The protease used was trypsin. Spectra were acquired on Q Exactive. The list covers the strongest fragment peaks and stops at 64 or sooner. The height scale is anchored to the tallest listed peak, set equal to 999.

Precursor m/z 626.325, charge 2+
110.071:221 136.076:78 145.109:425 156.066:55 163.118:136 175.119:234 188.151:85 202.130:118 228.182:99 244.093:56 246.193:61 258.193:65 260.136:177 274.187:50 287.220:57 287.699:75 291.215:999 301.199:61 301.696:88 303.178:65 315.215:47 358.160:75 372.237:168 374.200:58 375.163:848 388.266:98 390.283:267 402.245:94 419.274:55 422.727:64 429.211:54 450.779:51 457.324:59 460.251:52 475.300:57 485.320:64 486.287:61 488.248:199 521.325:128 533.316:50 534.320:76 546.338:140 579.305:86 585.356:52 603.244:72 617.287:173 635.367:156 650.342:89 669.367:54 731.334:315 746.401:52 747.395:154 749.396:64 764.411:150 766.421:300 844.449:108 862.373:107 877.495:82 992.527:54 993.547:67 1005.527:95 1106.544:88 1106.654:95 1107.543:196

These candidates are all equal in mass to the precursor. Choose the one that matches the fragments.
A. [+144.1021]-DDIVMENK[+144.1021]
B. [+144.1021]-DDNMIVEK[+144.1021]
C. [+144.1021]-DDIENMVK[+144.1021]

Best fit: C
Compare the matched b and y ions: 7 for A, 5 for B and 13 for C.

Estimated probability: 0.99
Fragment assignments: 291.215: y1+, 390.283: y2+, 521.325: y3+, 635.367: y4+, 764.411: y5+, 877.495: y6+, 992.527: y7+, 260.136: b1+, 375.163: b2+, 488.248: b3+, 617.287: b4+, 731.334: b5+, 862.373: b6+, 274.187: y1-NH3+, 746.401: y5-H2O+, 460.251: a3+, 244.093: internal EN, 358.160: internal DIE, 145.109: tag ion